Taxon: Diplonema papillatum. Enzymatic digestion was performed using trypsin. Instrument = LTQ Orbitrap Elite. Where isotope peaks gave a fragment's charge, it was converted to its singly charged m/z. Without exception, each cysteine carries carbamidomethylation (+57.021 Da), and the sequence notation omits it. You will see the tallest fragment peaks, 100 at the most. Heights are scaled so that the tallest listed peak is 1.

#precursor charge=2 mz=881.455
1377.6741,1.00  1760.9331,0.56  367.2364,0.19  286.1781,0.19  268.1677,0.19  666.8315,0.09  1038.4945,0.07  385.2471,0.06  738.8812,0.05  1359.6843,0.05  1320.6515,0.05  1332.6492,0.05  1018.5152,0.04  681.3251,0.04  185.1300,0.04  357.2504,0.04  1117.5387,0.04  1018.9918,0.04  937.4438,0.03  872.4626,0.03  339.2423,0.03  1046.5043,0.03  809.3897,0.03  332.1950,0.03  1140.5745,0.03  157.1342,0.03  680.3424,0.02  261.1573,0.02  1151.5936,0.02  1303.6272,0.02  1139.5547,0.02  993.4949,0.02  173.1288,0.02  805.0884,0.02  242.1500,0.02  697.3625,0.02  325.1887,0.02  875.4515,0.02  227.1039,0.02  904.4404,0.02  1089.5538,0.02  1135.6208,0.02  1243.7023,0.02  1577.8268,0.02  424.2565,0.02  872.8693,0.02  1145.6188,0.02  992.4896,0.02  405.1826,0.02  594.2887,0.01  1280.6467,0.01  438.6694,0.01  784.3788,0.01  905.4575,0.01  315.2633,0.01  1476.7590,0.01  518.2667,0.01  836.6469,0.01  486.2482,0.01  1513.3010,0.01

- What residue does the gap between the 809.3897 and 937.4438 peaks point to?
  Gap: 128.0541 | Match: glutamine (Q) | Residue mass: 128.0586

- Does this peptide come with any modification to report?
  No, nothing to report.

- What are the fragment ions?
  261.1573 y2, 332.1950 y3, 594.2887 y5, 681.3251 y6, 809.3897 y7, 937.4438 y8, 1038.4945 y9, 1377.6741 y12, 738.8812 y13^2+, 185.1300 b2, 286.1781 b3, 385.2471 b4, 268.1677 b3-18, 367.2364 b4-18, 1151.5936 b11-17, 157.1342 a2, 357.2504 a4, 872.4626 p-18^2+, 227.1039 int PE

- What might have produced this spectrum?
  ALTVPELTQQSFDAKN - 99%

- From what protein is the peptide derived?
  Tubulin beta chain (Btub, D9YM19), residues 276 to 291.

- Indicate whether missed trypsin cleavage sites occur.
  1 skipped, after K15.

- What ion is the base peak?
  The peak at m/z 1377.6741 is assigned to y12, which represents the last 12 residues (PELTQQSFDAKN), charge 1+.